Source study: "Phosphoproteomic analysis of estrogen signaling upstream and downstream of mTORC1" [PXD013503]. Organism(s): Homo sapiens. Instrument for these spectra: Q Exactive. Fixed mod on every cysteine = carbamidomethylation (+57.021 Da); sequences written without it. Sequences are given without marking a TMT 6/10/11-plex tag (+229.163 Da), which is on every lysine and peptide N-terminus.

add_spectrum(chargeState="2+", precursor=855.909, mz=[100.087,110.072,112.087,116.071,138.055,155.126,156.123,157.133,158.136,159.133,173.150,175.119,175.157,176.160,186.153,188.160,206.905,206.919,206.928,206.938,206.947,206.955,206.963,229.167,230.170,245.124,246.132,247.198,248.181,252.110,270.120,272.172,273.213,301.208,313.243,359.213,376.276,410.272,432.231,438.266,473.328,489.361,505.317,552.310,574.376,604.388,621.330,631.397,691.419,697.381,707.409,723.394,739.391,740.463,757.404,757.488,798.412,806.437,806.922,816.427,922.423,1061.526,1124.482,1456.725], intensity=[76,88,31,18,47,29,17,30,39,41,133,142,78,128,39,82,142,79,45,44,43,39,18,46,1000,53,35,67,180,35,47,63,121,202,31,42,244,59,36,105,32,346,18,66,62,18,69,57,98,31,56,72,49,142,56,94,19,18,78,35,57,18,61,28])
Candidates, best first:
1. AHNS[Phospho]GEDSDLK | firm
Monoisotopic mass: 1709.8027 Da | Share of listed intensity explained: 49% | Bond coverage: 7 of 10 | Protein: Band 4.1-like protein 4A (EPB41L4A, Q9HCS5) | Organism: Homo sapiens | Neutral mass: 1709.803 Da | Order taken from the database: S4-D7
Ion assignments:
  110.072 Imm-H
  230.170 intact tag
  273.213 a1
  301.208 b1
  376.276 y1
  410.272 a2
  438.266 b2
  489.361 y2
  552.310 b3
  604.388 y3
  621.330 b4-H3PO4
  691.419 y4
  806.922 prec-H3PO4 2+
  922.423 b7-H3PO4
  1061.526 y8-H3PO4
  1124.482 b9-H3PO4